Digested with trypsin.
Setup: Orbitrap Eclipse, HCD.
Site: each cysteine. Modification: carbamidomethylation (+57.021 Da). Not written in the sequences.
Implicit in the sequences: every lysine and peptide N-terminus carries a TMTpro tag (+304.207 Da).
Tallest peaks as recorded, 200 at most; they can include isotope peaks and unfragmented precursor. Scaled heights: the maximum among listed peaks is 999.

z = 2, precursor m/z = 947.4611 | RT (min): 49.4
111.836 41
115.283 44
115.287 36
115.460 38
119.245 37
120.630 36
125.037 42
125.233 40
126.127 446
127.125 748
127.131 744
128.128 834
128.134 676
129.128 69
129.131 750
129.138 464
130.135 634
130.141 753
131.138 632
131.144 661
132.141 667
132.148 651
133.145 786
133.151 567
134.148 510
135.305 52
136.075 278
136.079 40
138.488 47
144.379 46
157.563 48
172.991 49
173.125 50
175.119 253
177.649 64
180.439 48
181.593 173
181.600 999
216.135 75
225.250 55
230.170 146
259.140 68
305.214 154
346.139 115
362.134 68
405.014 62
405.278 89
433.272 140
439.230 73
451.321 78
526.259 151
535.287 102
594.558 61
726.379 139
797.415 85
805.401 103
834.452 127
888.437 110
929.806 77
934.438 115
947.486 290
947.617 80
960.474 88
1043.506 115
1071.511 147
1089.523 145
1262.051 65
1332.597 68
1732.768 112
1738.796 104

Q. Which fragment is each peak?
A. 175.119 = y1; 439.230 = y3; 526.259 = y4; 726.379 = y6; 797.415 = y7; 960.474 = y8; 1089.523 = y9; 1332.597 = y11; 433.272 = b1; 805.401 = b4; 934.438 = b5; 259.140 = y2-NH3; 1071.511 = y9-H2O; 405.278 = a1; 136.075 = imm. Y; 305.214 = intact tag; 126.127 = reporter; 127.125 = reporter; 127.131 = reporter; 128.128 = reporter; 128.134 = reporter; 129.128 = reporter; 129.131 = reporter; 129.138 = reporter; 130.135 = reporter; 130.141 = reporter; 131.138 = reporter; 131.144 = reporter; 132.141 = reporter; 132.148 = reporter; 133.145 = reporter; 133.151 = reporter; 134.148 = reporter

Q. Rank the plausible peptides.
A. QEQDT(fo)YALSSYTR (confidence 0.90)

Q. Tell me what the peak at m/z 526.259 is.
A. Peak m/z 526.259 -> y4: the last 4 residues (SYTR), charge 1+.